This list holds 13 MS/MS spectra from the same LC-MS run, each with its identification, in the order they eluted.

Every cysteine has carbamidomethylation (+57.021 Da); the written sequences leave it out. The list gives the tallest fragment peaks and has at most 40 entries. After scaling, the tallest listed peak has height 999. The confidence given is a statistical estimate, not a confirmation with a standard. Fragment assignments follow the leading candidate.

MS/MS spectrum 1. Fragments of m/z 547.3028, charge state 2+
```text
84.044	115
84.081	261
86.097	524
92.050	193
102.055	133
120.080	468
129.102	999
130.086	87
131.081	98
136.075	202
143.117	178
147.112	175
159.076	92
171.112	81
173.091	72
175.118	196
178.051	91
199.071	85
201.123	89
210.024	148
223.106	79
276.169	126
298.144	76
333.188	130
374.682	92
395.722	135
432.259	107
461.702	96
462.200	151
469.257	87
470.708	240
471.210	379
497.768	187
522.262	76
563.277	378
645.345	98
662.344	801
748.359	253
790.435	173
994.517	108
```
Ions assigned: [(175.118, "y1"), (333.188, "y3"), (563.277, "y5"), (662.344, "y6"), (790.435, "y7"), (395.722, "y7++"), (469.257, "y8++"), (497.768, "y9++"), (432.259, "b4"), (129.102, "a2"), (131.081, "internal GT-CO"), (159.076, "internal GT"), (201.123, "internal VT"), (276.169, "internal FK"), (84.044, "imm(E-H2O)"), (84.081, "imm(K-NH3)"), (102.055, "imm(E)"), (120.080, "imm(F)")]
Possible sequences:
1) VGFKVTEGTR	almost certain
Formula: C48H80N14O15
Intensity explained: 57%

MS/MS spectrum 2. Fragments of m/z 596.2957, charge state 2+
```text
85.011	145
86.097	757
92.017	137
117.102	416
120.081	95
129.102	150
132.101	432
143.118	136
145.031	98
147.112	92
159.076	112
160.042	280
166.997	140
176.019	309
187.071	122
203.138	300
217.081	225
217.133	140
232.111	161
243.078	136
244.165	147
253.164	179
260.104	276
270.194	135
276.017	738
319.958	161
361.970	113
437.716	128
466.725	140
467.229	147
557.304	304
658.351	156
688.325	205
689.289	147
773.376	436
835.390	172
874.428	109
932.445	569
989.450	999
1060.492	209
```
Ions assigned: [(132.101, "y1"), (203.138, "y2"), (270.194, "b2"), (557.304, "b5"), (658.351, "b6"), (773.376, "b7"), (874.428, "b8"), (437.716, "b8++"), (989.450, "b9"), (1060.492, "b10"), (253.164, "b2-NH3"), (159.076, "internal TG"), (187.071, "internal GE"), (217.081, "internal TD"), (86.097, "imm(L/I)")]
Possible sequences:
1) IRTGETDTDAL	almost certain
Formula: C48H82N14O21
Intensity explained: 47%

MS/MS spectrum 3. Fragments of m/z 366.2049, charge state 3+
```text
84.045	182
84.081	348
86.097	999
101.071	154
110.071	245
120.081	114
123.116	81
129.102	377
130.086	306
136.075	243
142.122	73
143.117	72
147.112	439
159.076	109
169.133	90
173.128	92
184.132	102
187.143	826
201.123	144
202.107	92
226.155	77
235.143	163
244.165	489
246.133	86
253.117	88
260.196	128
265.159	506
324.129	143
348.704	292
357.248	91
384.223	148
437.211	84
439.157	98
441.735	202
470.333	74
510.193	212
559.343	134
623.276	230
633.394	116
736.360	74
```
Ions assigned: [(147.112, "y1"), (260.196, "y2"), (187.143, "y3++"), (559.343, "y5"), (348.704, "y6++"), (384.223, "y7++"), (441.735, "y8++"), (129.102, "y1-H2O"), (130.086, "y1-NH3"), (324.129, "internal DAH"), (437.211, "internal IDAH"), (439.157, "internal DAHD"), (84.081, "imm(K-NH3)"), (86.097, "imm(L/I)"), (110.071, "imm(H)")]
Possible sequences:
1) TIDAHDALLK	almost certain
Formula: C48H81N13O16
Intensity explained: 56%

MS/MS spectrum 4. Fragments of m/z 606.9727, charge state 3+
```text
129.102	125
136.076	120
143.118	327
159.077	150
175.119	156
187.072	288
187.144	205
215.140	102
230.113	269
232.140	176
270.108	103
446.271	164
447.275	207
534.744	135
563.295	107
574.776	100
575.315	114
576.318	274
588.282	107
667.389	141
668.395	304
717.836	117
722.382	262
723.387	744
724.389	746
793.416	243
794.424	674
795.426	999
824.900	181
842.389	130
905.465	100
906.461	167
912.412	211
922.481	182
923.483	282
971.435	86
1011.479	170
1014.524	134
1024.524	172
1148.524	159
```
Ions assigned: [(175.119, "y1"), (912.412, "y7"), (1011.479, "y8"), (1148.524, "y9"), (574.776, "y9++"), (717.836, "y12++"), (824.900, "y14++"), (143.118, "a2"), (136.076, "imm(Y)")]
Possible sequences:
1) GITINTAHVEYQTESR	highly likely
Formula: C77H123N23O28
Intensity explained: 16%

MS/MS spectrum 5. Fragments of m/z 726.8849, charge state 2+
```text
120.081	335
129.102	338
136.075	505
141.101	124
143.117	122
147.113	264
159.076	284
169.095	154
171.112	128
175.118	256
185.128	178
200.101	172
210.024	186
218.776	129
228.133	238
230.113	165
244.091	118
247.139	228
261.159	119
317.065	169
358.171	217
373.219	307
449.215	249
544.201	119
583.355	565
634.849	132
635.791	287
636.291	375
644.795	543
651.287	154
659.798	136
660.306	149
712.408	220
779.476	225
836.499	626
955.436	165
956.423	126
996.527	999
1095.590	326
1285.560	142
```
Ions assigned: [(175.118, "y1"), (373.219, "y3"), (583.355, "y5"), (779.476, "y7"), (836.499, "y8"), (996.527, "y9"), (1095.590, "y10"), (159.076, "b2"), (230.113, "b3"), (358.171, "b4")]
Possible sequences:
1) TGAQVCGPVPLPTR	almost certain
Formula: C62H105N19O19S
Intensity explained: 39%

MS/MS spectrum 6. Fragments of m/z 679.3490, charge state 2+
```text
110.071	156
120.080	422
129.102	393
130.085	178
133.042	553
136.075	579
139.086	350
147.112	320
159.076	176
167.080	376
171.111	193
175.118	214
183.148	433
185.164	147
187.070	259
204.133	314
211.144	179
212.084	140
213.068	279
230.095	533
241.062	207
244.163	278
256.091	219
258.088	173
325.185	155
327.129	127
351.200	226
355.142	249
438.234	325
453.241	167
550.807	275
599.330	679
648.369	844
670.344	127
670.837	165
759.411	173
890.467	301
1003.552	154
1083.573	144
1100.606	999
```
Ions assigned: [(147.112, "y1"), (204.133, "y2"), (351.200, "y3"), (438.234, "y4"), (648.369, "y6"), (890.467, "y8"), (1003.552, "y9"), (1100.606, "y10"), (550.807, "y10++"), (599.330, "y11++"), (258.088, "b2"), (355.142, "b3"), (129.102, "y1-H2O"), (130.085, "y1-NH3"), (1083.573, "y10-NH3"), (133.042, "a1"), (230.095, "a2"), (670.344, "precursor-H2O++"), (670.837, "precursor-NH3++"), (183.148, "internal PI-CO"), (211.144, "internal PI"), (325.185, "internal PIN"), (453.241, "internal PINQ"), (120.080, "imm(F)")]
Possible sequences:
1) CPPINQPLSFGK	almost certain
Formula: C61H96N16O17S
Intensity explained: 68%

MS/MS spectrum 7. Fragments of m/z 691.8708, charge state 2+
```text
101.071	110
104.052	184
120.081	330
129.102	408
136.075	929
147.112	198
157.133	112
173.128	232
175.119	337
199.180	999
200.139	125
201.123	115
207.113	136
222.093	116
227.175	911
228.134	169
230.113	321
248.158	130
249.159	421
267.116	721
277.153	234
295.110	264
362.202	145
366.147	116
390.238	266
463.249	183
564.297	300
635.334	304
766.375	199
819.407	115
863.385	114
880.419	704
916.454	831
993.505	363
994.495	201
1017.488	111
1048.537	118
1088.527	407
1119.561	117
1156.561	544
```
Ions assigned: [(147.112, "y1"), (248.158, "y2"), (362.202, "y3"), (463.249, "y4"), (564.297, "y5"), (635.334, "y6"), (766.375, "y7"), (880.419, "y8"), (993.505, "y9"), (1156.561, "y10"), (227.175, "b2"), (390.238, "b3"), (129.102, "y1-H2O"), (863.385, "y8-NH3"), (199.180, "a2"), (200.139, "internal LN-CO"), (228.134, "internal LN"), (249.159, "internal IY-CO"), (277.153, "internal IY"), (104.052, "imm(M)"), (136.075, "imm(Y)")]
Possible sequences:
1) IIYLNMATTNTK	almost certain
Formula: C61H103N15O19S
Intensity explained: 62%

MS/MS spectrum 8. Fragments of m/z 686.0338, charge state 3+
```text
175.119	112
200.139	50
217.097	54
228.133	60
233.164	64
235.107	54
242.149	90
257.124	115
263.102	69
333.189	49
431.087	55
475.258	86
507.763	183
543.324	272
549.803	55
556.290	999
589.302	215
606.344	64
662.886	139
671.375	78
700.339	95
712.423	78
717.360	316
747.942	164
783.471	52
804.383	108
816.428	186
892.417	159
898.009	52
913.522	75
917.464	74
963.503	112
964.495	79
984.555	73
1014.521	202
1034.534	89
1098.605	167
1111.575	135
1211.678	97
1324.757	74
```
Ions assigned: [(175.119, "y1"), (333.189, "y3"), (543.324, "y5"), (671.375, "y6"), (913.522, "y8"), (984.555, "y9"), (1098.605, "y10"), (549.803, "y10++"), (1211.678, "y11"), (606.344, "y11++"), (1324.757, "y12"), (662.886, "y12++"), (712.423, "y13++"), (747.942, "y14++"), (783.471, "y15++"), (263.102, "b2"), (235.107, "a2"), (242.149, "internal AAV"), (257.124, "internal NAA")]
Possible sequences:
1) FDNNAAVLLNANKQPIGTR	almost certain
Formula: C89H146N28O28
Intensity explained: 36%

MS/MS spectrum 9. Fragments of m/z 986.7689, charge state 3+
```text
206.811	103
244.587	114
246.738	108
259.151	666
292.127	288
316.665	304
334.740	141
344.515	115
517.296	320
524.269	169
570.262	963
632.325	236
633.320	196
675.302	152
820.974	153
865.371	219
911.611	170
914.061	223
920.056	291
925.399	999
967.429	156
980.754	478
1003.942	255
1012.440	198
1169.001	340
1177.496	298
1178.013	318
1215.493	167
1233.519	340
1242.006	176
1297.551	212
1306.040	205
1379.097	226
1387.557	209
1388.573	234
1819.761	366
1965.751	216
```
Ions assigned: [(517.296, "y3"), (259.151, "y3++"), (632.325, "y4"), (316.665, "y4++"), (570.262, "y9++"), (1177.496, "y19++"), (1242.006, "y20++"), (1306.040, "y21++"), (1387.557, "y22++"), (1819.761, "b15"), (1169.001, "y19-NH3++"), (1233.519, "y20-NH3++"), (1297.551, "y21-NH3++"), (675.302, "b6-NH3"), (980.754, "precursor-H2O+++"), (292.127, "internal YQ")]
Possible sequences:
1) ALYQESEDTYYRANDAASYDDWRR	highly likely
Formula: C128H180N36O46
Intensity explained: 54%

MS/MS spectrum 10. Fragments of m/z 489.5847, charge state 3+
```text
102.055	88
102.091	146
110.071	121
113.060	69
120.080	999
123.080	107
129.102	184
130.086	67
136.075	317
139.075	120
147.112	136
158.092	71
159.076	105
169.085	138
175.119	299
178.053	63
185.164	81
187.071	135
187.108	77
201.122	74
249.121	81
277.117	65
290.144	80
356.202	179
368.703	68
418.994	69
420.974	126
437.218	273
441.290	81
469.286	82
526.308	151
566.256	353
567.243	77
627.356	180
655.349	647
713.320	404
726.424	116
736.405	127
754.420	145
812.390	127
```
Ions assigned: [(175.119, "y1"), (290.144, "y2"), (437.218, "y3"), (566.256, "y4"), (713.320, "y5"), (812.390, "y6"), (356.202, "b3"), (469.286, "b4"), (526.308, "b5"), (655.349, "b6"), (754.420, "b7"), (158.092, "y1-NH3"), (736.405, "b7-H2O"), (368.703, "b7-H2O++"), (441.290, "a4"), (627.356, "a6"), (726.424, "a7"), (159.076, "internal GE-CO"), (187.071, "internal GE"), (249.121, "internal FE-CO"), (277.117, "internal FE"), (102.055, "imm(E)"), (120.080, "imm(F)")]
Possible sequences:
1) RAQLGEVFEFDR	almost certain
Formula: C65H99N19O20
Intensity explained: 71%

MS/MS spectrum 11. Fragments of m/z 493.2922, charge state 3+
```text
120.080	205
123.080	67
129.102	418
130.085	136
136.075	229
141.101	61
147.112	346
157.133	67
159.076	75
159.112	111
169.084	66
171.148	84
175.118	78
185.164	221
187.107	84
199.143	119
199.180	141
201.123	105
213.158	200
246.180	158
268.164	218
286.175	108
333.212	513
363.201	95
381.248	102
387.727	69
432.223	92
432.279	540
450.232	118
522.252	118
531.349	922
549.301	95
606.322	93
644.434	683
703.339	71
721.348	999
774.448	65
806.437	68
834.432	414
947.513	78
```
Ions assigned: [(147.112, "y1"), (246.180, "y2"), (333.212, "y3"), (432.279, "y4"), (531.349, "y5"), (644.434, "y6"), (363.201, "b3"), (450.232, "b4"), (549.301, "b5"), (606.322, "b6"), (721.348, "b7"), (834.432, "b8"), (947.513, "b9"), (129.102, "y1-H2O"), (130.085, "y1-NH3"), (432.223, "b4-H2O"), (703.339, "b7-H2O"), (806.437, "a8"), (159.076, "internal AS"), (159.112, "internal SV-CO"), (171.148, "internal VV-CO"), (185.164, "internal IV-CO"), (187.107, "internal SV"), (199.143, "internal VV"), (213.158, "internal IV"), (268.164, "internal VVS-H2O"), (286.175, "internal VVS"), (136.075, "imm(Y)")]
Possible sequences:
1) KYASVGDIIVVSVK	almost certain
Formula: C68H116N16O20
Intensity explained: 86%

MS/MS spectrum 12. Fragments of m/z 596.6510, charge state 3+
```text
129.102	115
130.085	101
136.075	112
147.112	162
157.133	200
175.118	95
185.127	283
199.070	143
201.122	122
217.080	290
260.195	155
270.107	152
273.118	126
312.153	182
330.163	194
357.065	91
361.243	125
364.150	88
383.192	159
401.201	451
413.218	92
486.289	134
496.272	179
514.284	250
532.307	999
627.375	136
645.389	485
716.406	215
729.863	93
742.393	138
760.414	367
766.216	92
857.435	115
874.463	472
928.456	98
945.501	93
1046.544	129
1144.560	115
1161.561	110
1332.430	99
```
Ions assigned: [(147.112, "y1"), (260.195, "y2"), (361.243, "y3"), (532.307, "y5"), (645.389, "y6"), (760.414, "y7"), (874.463, "y8"), (945.501, "y9"), (1046.544, "y10"), (1161.561, "y11"), (185.127, "b2"), (401.201, "b4"), (514.284, "b5"), (742.393, "b7"), (129.102, "y1-H2O"), (130.085, "y1-NH3"), (857.435, "y8-NH3"), (383.192, "b4-H2O"), (496.272, "b5-H2O"), (157.133, "a2"), (486.289, "a5"), (199.070, "internal SE-H2O"), (217.080, "internal SE"), (273.118, "internal GNT"), (312.153, "internal SEI-H2O"), (330.163, "internal SEI")]
Possible sequences:
1) LASEIIDTANDIGNTIK	almost certain
Formula: C76H130N20O29
Intensity explained: 79%

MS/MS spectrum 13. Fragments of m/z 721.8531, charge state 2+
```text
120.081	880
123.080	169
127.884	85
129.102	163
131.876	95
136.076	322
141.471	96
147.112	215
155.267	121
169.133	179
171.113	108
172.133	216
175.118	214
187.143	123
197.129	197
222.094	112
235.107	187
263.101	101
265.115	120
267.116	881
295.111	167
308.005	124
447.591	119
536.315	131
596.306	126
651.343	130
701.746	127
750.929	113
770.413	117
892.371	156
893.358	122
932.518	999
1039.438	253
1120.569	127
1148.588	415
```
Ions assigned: [(175.118, "y1"), (536.315, "y4"), (651.343, "y5"), (932.518, "y8"), (1148.588, "y10"), (295.111, "b2"), (267.116, "a2"), (235.107, "internal DF-CO"), (263.101, "internal DF"), (265.115, "internal YT"), (120.081, "imm(F)"), (136.076, "imm(Y)")]
Possible sequences:
1) MYTDPIADFLTR	highly likely
Formula: C65H99N15O20S
Intensity explained: 58%

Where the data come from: Metaproteomics of free-living bacterioplankton (0.2–3 µm) during a North Sea spring phytoplankton bloom, sampled at 7 am and 9 pm on three consecutive days to resolve semi-diurnal changes, plus single morning samples six days before and four days after to capture longer-term changes. Each filter was analysed in replicate by gel fractionation LC-MS/MS. Enzyme used for proteolysis: trypsin. MS instrument: Q Exactive | fragmentation: HCD.